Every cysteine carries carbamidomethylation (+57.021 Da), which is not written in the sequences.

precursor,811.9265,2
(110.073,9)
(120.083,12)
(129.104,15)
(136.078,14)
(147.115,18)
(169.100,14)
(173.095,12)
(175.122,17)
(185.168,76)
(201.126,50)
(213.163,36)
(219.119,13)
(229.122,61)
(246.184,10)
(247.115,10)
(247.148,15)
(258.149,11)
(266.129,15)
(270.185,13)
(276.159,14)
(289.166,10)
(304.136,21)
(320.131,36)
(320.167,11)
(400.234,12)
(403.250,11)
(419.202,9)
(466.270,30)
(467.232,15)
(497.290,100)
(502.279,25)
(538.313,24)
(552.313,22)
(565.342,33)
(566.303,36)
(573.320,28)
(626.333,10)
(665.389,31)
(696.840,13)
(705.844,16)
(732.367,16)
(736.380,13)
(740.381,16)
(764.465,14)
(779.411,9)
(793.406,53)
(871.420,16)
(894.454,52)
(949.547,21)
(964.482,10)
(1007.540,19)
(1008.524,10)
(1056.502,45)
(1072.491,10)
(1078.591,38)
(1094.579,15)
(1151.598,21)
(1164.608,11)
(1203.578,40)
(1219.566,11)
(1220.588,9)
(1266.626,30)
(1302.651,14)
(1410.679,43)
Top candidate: VIGSN[+0.9840]GSLTGYAGGVNR - very strong, 99%
PTMs: deamidation on N5 | Molecular formula: C68H111N21O25 | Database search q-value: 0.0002 | Neutral mass: 1621.838 Da | Order not fixed by the main ion series: V1-I2, G13-V15
Ions assigned: 175.122 y1, 289.166 y2, 502.279 y5, 573.320 y6, 736.380 y7, 793.406 y8, 894.454 y9, 1007.540 y10, 1094.579 y11, 1151.598 y12, 1266.626 y13, 1410.679 y15, 705.844 y15^2+, 213.163 b2, 270.185 b3, 696.840 y15-18^2+, 185.168 a2, 258.149 int(IGS), 136.078 imm. Y

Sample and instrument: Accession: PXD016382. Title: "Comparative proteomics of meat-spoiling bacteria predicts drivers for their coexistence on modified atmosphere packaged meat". Sample details: material: bacterial cells; medium: meat simulation medium; time: exponential growth phase. enzyme=trypsin. The spectra come from Q Exactive HF-X, and fragmentation was by HCD.